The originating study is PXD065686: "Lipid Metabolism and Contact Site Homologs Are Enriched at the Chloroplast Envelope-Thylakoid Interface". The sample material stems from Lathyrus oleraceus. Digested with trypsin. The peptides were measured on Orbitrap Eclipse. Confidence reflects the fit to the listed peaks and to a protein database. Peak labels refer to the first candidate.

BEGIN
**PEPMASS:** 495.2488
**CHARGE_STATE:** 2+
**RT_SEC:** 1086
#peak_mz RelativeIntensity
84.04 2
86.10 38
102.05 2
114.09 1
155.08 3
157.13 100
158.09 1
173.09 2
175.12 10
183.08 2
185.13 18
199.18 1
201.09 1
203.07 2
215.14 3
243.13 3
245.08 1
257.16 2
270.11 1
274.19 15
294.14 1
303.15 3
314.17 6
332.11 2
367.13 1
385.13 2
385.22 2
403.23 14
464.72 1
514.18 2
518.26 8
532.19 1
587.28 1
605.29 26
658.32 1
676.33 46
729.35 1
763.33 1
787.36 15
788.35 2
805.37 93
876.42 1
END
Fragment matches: 175.12 is y1 +R, 274.19 is y2 +V, 403.23 is y3 +E, 518.26 is y4 +D, 605.29 is y5 +S, 303.15 is y5++, 676.33 is y6 +A, 805.37 is y7 +E, 185.13 is b2 +AI, 314.17 is b3 +E, 158.09 is y1-NH3, 257.16 is y2-NH3, 385.22 is y3-H2O, 294.14 is y5-H2O++, 658.32 is y6-H2O, 787.36 is y7-H2O, 788.35 is y7-NH3, 157.13 is a2, 173.09 is int. EA-CO, 183.08 is int. EA-H2O, 201.09 is int. EA, 203.07 is int. SD, 215.14 is int. IE-CO, 243.13 is int. IE, 245.08 is int. DE, 332.11 is int. SDE, 84.04 is E-H2O immonium, 86.10 is L/I immonium, 102.05 is E immonium
Top candidate: AIEASDEVR
Chance of being right: 0.99
Mods: none | Matched intensity: 96% | Cleavages seen: 7 of 8 | Protein match: 60S ribosomal protein L19 (KIW84_025144, A0A9D4YIQ2) | Protein positions: 117-125 | Organism: Pisum sativum | Precursor neutral mass: 988.483 Da | Stretches of unproven order: A1-I2